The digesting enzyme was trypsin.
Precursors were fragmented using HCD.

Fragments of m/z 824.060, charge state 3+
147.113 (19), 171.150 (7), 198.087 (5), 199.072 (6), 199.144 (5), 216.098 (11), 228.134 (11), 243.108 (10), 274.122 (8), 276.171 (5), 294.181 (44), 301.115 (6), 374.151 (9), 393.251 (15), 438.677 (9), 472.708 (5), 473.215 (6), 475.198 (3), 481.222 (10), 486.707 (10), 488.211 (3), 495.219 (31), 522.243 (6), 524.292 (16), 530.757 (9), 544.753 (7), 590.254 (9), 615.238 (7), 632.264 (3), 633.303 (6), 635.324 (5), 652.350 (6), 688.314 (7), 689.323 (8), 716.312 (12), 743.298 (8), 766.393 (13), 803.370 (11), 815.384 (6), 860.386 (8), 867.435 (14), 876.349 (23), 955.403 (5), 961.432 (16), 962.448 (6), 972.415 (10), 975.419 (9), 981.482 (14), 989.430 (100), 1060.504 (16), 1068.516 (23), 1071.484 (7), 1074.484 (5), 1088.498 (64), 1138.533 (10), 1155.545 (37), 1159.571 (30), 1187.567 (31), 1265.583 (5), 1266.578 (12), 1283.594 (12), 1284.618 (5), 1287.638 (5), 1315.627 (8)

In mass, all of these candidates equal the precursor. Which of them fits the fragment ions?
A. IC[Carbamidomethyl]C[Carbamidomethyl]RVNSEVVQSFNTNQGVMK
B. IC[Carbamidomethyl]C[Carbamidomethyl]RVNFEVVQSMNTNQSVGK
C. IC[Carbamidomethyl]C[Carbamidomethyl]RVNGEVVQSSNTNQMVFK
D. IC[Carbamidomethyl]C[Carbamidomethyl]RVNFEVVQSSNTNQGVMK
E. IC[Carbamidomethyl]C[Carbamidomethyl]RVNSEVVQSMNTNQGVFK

Option C, IC[Carbamidomethyl]C[Carbamidomethyl]RVNGEVVQSSNTNQMVFK.

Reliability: confident
Annotated peaks:
m/z 147.113: y1
m/z 294.181: y2
m/z 393.251: y3
m/z 524.292: y4
m/z 652.350: y5
m/z 766.393: y6
m/z 867.435: y7
m/z 981.482: y8
m/z 1068.516: y9
m/z 1155.545: y10
m/z 274.122: b2
m/z 590.254: b4
m/z 689.323: b5
m/z 803.370: b6
m/z 860.386: b7
m/z 989.430: b8
m/z 495.219: b8^2+
m/z 1088.498: b9
m/z 544.753: b9^2+
m/z 1187.567: b10
m/z 1315.627: b11
m/z 276.171: y2-H2O
m/z 635.324: y5-NH3
m/z 1266.578: y11-NH3
m/z 633.303: y11-H2O^2+
m/z 486.707: b8-NH3^2+
m/z 961.432: a8
m/z 1060.504: a9
m/z 1159.571: a10
m/z 1287.638: a11
m/z 171.150: int VV-CO
m/z 198.087: int QS-H2O
m/z 199.144: int VV
m/z 216.098: int QS
m/z 228.134: int VQ
m/z 243.108: int NQ
m/z 301.115: int NGE
m/z 374.151: int NQM
m/z 473.215: int NQMV
m/z 475.198: int TNQM